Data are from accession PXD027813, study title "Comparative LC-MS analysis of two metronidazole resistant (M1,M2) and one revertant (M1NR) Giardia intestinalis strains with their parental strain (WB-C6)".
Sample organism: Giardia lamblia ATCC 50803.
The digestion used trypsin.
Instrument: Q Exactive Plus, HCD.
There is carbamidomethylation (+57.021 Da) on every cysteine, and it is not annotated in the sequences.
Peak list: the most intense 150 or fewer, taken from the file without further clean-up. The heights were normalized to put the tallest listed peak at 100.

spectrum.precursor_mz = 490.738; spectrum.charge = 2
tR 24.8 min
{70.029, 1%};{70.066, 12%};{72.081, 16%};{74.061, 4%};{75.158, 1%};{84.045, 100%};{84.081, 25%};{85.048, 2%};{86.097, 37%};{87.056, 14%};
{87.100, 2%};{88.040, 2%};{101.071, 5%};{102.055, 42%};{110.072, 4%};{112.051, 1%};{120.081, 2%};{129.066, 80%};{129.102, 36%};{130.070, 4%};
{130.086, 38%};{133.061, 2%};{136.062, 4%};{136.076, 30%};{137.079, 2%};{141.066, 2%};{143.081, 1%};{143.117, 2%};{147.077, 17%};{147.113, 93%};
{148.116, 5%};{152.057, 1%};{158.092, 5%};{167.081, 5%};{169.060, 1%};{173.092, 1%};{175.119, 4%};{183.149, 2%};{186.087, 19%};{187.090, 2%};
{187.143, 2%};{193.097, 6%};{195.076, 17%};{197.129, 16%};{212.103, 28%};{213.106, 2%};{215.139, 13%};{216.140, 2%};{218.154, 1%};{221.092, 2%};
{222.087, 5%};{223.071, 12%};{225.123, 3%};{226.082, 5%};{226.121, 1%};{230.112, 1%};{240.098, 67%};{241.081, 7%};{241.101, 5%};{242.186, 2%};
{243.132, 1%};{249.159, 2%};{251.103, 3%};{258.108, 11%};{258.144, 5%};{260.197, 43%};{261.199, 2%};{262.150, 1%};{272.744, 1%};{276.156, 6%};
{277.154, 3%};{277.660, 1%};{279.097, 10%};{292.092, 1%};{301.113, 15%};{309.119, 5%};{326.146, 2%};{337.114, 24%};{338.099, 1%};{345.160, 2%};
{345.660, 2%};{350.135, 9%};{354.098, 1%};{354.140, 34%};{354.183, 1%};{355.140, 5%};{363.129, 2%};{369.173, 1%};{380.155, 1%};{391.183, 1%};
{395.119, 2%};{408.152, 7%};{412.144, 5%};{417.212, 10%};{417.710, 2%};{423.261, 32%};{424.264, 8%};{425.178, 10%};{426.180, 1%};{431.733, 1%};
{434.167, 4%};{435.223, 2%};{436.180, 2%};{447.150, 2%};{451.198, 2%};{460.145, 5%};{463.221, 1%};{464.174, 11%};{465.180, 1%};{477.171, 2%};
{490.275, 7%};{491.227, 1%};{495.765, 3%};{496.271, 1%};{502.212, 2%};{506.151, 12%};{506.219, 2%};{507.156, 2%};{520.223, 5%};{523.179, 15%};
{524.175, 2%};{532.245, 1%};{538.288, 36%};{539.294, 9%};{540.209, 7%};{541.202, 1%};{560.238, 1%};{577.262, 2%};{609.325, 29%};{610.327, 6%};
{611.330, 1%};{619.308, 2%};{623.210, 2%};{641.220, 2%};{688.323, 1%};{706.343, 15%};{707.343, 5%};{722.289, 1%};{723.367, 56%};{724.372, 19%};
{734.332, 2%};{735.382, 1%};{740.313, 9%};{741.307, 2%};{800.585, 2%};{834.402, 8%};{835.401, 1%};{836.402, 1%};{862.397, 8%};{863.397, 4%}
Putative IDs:
* EQNADYLK	almost certain, 99%
Modifications: none; Elemental formula: C42H65N11O16; Share of listed intensity explained: 67%; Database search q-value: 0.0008; Precursor neutral mass: 979.461 Da
Ion assignments: 147.11 -> y1+, 260.20 -> y2+, 423.26 -> y3+, 538.29 -> y4+, 609.33 -> y5+, 723.37 -> y6+, 258.11 -> b2+, 129.10 -> y1-H2O+, 130.09 -> y1-NH3+, 242.19 -> y2-H2O+, 706.34 -> y6-NH3+, 834.40 -> y7-NH3+, 417.21 -> y7-H2O++, 240.10 -> b2-H2O+, 241.08 -> b2-NH3+, 354.14 -> b3-H2O+, 425.18 -> b4-H2O+, 540.21 -> b5-H2O+, 102.06 -> a1+, 230.11 -> a2+, 158.09 -> internal NA-CO, 186.09 -> internal NA, 249.16 -> internal YL-CO, 251.10 -> internal DY-CO, 277.15 -> internal YL, 279.10 -> internal DY, 301.11 -> internal NAD, 350.14 -> internal ADY, 463.22 -> internal ADYL, 464.17 -> internal NADY, 84.05 -> imm(E-H2O), 84.08 -> imm(K-NH3), 86.10 -> imm(L/I), 87.06 -> imm(N), 88.04 -> imm(D), 101.07 -> imm(Q), 136.08 -> imm(Y), 85.05 -> imm(E-H2O) iso1, 87.10 -> imm(L/I) iso1, 137.08 -> imm(Y) iso1, 148.12 -> y1+ iso1, 187.09 -> internal NA iso1, 241.10 -> b2-H2O+ iso1, 261.20 -> y2+ iso1, 355.14 -> b3-H2O+ iso1, 417.71 -> y7-H2O++ iso1, 424.26 -> y3+ iso1, 426.18 -> b4-H2O+ iso1, 465.18 -> internal NADY iso1, 539.29 -> y4+ iso1, 610.33 -> y5+ iso1, 611.33 -> y5+ iso2, 707.34 -> y6-NH3+ iso1, 724.37 -> y6+ iso1, 835.40 -> y7-NH3+ iso1, 836.40 -> y7-NH3+ iso2